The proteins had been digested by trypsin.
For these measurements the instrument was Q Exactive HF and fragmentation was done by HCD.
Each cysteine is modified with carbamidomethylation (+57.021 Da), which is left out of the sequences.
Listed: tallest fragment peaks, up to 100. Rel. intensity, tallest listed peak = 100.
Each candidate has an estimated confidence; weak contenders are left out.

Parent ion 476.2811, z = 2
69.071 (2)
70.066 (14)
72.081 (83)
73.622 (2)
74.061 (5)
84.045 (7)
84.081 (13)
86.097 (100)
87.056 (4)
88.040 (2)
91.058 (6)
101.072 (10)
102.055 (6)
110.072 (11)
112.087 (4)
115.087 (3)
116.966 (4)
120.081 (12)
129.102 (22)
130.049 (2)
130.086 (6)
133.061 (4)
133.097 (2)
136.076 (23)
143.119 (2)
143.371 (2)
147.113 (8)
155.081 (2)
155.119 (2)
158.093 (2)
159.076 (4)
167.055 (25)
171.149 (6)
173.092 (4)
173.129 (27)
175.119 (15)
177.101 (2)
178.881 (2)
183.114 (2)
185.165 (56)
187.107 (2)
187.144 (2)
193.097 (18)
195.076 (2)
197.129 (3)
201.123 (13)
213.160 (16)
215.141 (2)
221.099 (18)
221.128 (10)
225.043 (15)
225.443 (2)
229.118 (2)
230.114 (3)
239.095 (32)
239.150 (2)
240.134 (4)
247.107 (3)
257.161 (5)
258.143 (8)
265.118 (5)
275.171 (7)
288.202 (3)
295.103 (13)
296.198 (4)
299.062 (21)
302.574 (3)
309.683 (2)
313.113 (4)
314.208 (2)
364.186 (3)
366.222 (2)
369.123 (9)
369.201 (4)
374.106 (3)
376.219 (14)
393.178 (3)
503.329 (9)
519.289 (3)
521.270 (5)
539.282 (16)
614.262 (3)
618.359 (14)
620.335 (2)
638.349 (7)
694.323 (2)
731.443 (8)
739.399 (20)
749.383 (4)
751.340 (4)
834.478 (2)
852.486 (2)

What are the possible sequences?
VLTVYTQK, probability 99%

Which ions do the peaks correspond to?
immonium V 72.081, immonium T 74.061, immonium Q-NH3 84.045, immonium K-NH3 84.081, immonium L/I 86.097, immonium Q 101.072, y1-H2O+ 129.102, y1-NH3+ 130.086, immonium Y 136.076, y1+ 147.113, internal-TV-CO 173.129, internal-TV-H2O 183.114, a2+ 185.165, internal-LT-CO 187.144, internal-LT-H2O 197.129, internal-TV 201.123, b2+ 213.160, internal-LT 215.141, internal-TQ 230.114, internal-YT-H2O 247.107, y2-H2O+ 257.161, y2-NH3+ 258.143, internal-YT 265.118, y2+ 275.171, b3-H2O+ 296.198, b3+ 314.208, internal-TVY 364.186, y3+ 376.219, internal-YTQ 393.178, y4-H2O+ 521.270, y4+ 539.282, y5-H2O+ 620.335, y5+ 638.349, y6+ 739.399, y7-H2O+ 834.478, y7+ 852.486

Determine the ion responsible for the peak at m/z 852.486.
The peak at m/z 852.486 is the ion y7+, which here means the last 7 residues (LTVYTQK), charge 1+.

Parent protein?
Ribosomal protein RPL35 (TGVEG_250810, B9PRF5), residues 112 to 119 (not unique: other genes encoding it, 1).

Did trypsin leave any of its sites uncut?
It has none.